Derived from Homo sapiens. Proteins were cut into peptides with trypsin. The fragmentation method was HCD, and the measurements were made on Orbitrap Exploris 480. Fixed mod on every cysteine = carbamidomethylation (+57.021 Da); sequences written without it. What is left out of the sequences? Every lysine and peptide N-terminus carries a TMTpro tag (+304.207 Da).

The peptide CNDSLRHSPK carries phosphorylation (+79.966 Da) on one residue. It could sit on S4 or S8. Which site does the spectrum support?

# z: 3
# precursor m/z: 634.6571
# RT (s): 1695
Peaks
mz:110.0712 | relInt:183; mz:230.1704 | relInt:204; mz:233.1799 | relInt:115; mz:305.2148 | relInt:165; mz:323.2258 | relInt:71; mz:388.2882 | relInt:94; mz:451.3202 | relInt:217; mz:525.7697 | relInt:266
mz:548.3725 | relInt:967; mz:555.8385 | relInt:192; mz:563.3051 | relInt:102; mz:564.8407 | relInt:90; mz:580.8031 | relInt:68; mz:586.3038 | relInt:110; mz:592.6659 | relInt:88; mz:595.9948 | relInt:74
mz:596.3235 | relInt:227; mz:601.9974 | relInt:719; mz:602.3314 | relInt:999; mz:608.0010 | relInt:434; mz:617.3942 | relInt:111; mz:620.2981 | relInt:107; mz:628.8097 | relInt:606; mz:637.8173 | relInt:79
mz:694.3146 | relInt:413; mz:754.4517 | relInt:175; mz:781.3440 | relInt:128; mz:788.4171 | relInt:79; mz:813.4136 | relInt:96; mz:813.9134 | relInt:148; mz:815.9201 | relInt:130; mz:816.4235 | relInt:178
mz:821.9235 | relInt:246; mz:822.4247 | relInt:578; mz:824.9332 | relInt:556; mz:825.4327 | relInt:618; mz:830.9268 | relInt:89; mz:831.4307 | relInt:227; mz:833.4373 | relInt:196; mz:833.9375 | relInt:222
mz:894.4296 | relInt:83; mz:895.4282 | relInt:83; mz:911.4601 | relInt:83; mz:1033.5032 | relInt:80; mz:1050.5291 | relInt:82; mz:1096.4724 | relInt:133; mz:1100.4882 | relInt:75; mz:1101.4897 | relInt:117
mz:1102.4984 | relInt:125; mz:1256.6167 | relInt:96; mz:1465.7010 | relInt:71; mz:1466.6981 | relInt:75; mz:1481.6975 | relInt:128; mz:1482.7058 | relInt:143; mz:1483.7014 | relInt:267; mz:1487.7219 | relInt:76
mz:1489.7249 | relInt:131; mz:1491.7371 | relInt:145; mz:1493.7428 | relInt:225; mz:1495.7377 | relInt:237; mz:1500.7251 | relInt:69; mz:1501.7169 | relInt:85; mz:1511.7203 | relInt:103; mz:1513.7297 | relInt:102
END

The ion evidence from b6²⁺ at 525.7697, b4 at 781.3440 and b5 at 894.4296 matches a modified S8 and not a modification on S4. CNDSLRHS[Phospho]PK, modified at S8.

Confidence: high, 99%
Annotation: precursor-H3PO4³⁺ M+1 at 602.33, y2 at 548.37, precursor-H3PO4³⁺ at 602.00, b8-H3PO4²⁺ at 628.81, b3 at 694.31, b6²⁺ at 525.77, y1 at 451.32, y7-H3PO4²⁺ at 555.84, immonium H at 110.07, y4-H3PO4 at 754.45, intact tag at 305.21, b4 at 781.34, y3-H3PO4 at 617.39, b8-H3PO4 at 1256.62, b5 M+1 at 895.43, b5 at 894.43, b6 at 1050.53, b6-NH3 at 1033.50